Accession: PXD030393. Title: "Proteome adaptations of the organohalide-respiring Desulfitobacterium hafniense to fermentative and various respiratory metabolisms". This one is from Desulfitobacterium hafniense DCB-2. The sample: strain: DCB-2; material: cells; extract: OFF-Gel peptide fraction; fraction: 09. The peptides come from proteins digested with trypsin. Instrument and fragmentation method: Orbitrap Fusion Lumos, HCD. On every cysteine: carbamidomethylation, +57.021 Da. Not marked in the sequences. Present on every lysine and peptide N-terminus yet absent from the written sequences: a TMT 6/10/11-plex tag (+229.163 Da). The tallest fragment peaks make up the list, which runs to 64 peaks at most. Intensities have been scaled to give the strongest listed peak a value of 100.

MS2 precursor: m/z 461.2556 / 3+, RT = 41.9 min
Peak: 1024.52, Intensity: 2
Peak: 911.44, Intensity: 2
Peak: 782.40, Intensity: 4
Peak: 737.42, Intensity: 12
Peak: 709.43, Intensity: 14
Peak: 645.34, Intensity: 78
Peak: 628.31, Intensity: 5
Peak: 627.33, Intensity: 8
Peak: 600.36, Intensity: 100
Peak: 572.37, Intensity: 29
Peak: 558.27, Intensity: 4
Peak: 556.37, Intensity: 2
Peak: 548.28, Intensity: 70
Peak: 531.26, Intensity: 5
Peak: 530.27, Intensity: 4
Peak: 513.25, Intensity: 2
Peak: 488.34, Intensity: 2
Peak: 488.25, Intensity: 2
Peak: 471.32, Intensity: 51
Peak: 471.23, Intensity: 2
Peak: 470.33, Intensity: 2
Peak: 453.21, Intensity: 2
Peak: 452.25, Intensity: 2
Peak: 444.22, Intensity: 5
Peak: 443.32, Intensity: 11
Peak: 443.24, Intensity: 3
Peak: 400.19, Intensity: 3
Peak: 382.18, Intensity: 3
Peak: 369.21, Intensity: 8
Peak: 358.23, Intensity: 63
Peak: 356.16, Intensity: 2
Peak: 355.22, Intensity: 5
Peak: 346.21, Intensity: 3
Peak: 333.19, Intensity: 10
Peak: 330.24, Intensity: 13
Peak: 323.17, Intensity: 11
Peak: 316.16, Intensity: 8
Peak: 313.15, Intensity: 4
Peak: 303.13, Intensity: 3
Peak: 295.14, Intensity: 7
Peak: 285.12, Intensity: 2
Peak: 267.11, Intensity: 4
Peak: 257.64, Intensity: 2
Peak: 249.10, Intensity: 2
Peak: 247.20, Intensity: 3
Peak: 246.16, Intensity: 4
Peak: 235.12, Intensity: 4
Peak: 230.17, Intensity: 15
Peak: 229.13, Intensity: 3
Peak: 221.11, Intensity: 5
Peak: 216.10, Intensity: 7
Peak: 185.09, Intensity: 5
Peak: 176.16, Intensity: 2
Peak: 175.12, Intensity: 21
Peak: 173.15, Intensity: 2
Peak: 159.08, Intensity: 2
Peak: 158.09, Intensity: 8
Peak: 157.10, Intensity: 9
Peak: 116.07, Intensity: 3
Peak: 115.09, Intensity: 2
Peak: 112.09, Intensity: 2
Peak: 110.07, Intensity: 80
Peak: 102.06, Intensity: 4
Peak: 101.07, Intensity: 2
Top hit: QLEHPSQSAR [0.99]
PTMs: only the fixed ones
Formula: C55[13C]4H97N18[15N]O19
Calculated mass: 1380.7313 Da
Precursor error: +9.9 ppm
Intensity explained: 94%
Bond coverage: 8 of 9
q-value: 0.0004
Source protein: Ferredoxin (Dhaf_2795, B8FXA0)
Protein's organism: Desulfitobacterium hafniense
Measured neutral mass: 1380.745 Da
Residues whose order the peaks leave open: S6-Q7
Annotated peaks:
Imm-Q	101.07
Imm-E	102.06
Imm-H	110.07
Imm-R-17	112.09
int(PS-28)	157.10
y1-17	158.09
int(SA)	159.08
y1	175.12
int(PS)	185.09
int(SQ)	216.10
y2-17	229.13
cleaved tag	230.17
int(HP)	235.12
y2	246.16
int(EH-18)	249.10
int(EH)	267.11
int(SQS-18)	285.12
int(PSQ-18)	295.14
int(SQS)	303.13
int(PSQ)	313.15
y3-17	316.16
y6^2	323.17
a1	330.24
y3	333.19
b1	358.23
b4^2	369.21
int(PSQS)	400.19
y4-18	443.24
a2	443.32
y4-17	444.22
b6-18^2	452.25
int(PSQSA)	471.23
b2	471.32
y5-18	530.27
y5-17	531.26
y5	548.28
a3	572.37
b3	600.36
y6-18	627.33
y6-17	628.31
y6	645.34
a4	709.43
b4	737.42
y7	782.40
y8	911.44
y9	1024.52